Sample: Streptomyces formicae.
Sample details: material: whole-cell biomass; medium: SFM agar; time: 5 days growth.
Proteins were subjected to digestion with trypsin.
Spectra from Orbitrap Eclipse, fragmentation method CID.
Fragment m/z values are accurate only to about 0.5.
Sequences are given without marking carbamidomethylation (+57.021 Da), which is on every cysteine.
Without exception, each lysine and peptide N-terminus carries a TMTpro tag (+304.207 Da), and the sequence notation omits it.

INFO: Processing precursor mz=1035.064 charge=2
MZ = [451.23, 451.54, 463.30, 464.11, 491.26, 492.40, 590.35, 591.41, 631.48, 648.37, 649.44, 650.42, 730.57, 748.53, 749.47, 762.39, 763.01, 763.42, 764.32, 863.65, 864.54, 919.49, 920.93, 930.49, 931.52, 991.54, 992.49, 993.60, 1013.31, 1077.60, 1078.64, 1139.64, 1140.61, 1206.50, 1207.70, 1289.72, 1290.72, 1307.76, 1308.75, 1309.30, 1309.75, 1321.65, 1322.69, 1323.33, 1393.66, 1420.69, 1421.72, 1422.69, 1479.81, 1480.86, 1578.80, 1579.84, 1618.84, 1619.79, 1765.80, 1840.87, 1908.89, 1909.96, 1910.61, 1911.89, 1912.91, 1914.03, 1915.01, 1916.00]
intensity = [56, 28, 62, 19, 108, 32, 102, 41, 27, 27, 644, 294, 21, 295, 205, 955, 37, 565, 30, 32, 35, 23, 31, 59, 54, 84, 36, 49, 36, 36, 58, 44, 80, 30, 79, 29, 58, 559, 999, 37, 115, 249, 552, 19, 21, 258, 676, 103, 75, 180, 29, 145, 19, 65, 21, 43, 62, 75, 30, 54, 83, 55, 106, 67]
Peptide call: WVGDPAFEDVPTK (very high)
Mods: only the fixed ones
Molecular formula: C84[13C]14H147N17[15N]4O27
Calculated mass: 2068.1126 Da
Intensity explained: 45%
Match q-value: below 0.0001
Stretches of unproven order: G3-D4, P5-A6, P11-T12
Annotated peaks: y1 (451.23) | a1 (463.30) | b1 (491.26) | b1 M+1 (492.40) | b2 (590.35) | b2 M+1 (591.41) | y3-H2O (631.48) | y3 (649.44) | y3 M+1 (650.42) | y4-H2O (730.57) | y4 (748.53) | b4 (762.39) | y5 (863.65) | b6 (930.49) | b7 (1077.60) | y7 (1139.64) | b8 (1206.50) | y9-H2O (1289.72) | y9-NH3 (1290.72) | y9 (1307.76) | b9 (1321.65) | b10 (1420.69) | y11 (1479.81) | y12 (1578.80) | b12 (1618.84)